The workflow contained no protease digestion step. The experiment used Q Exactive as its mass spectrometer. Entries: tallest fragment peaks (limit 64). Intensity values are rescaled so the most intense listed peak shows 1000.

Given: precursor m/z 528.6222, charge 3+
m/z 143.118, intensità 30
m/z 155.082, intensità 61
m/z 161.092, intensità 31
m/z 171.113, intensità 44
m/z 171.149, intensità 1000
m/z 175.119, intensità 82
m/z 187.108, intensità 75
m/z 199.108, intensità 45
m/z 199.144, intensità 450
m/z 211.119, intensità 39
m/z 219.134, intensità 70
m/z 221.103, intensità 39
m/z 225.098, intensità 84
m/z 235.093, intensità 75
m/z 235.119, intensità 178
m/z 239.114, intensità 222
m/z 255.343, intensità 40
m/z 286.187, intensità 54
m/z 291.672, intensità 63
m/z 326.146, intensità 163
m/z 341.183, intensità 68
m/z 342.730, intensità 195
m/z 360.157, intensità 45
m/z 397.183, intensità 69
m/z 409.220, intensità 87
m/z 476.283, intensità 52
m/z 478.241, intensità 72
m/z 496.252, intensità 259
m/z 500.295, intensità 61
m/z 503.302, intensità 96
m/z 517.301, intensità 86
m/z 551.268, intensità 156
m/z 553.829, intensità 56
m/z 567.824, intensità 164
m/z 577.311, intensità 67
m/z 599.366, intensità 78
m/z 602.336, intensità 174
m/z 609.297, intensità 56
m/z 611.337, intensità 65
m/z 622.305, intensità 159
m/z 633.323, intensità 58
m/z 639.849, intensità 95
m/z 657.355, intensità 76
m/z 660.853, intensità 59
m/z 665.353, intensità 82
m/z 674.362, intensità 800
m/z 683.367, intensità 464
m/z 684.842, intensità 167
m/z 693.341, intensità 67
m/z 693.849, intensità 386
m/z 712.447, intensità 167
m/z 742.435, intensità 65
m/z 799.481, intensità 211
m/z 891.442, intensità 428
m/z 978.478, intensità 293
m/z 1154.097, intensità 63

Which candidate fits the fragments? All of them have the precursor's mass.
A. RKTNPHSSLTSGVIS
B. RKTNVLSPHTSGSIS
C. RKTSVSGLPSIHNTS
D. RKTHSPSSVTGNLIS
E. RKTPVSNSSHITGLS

Answer: B

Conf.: confident, 99%
Peak labels:
| m/z | ion |
|---|---|
| 219.134 | y2 |
| 291.672 | b5-NH3^2 |
| 326.146 | internal HTS |
| 500.295 | b4 |
| 517.301 | b9^2 |
| 551.268 | y6 |
| 567.824 | b10^2 |
| 599.366 | b5 |
| 602.336 | b11-H2O^2 |
| 611.337 | b11^2 |
| 639.849 | b12^2 |
| 674.362 | b13-H2O^2 |
| 683.367 | b13^2 |
| 712.447 | b6 |
| 799.481 | b7 |